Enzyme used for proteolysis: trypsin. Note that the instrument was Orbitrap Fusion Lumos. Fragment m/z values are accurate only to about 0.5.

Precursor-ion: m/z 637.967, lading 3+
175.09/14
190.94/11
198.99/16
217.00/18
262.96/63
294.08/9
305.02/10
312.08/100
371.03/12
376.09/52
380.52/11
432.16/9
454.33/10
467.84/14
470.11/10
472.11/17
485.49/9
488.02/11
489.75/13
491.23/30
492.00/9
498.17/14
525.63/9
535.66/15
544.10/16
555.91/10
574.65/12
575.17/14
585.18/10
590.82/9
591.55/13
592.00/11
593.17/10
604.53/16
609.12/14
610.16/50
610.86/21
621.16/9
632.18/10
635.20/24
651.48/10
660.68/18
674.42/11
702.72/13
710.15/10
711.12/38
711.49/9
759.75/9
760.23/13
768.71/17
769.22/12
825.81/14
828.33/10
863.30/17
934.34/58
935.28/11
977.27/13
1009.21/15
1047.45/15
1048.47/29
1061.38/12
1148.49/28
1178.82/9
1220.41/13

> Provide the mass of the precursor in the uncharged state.
1910.879 Da, where the mass equals 3 times (m/z − 1.00728).

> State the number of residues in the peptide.
It contains 17 residues.

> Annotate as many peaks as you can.
175.09 y1+ +R, 312.08 y2+ +H, 498.17 y4+ +AD, 635.20 y5+ +H, 863.30 y7+ +DL, 432.16 y7++, 934.34 y8+ +A, 467.84 y8++, 1047.45 y9+ +I, 1148.49 y10+ +T, 574.65 y10++, 610.16 y11++ +A, 660.68 y12++ +T, 711.12 y13++ +T, 768.71 y14++ +D, 825.81 y15++ +L, 262.96 b2+ +M[Oxidation]D, 376.09 b3+ +L, 491.23 b4+ +D, 489.75 b9++, 525.63 b10++ +A, 294.08 y2-H2O+, 632.18 prec-H2O+++, 935.28 y8+ isotope

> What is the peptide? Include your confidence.
M[Oxidation]DLDTTATIADLHADHR
P(correct): 0.99
Other candidates: none

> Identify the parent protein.
Pyoverdine biosynthesis regulatory protein (H16_B1688, Q0K0K1), residues 1 to 17.

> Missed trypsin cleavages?
None were missed.

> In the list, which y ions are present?
y1, y2, y4, y5, y7, y8, y9, y10, y11, y12, y13, y14 and y15.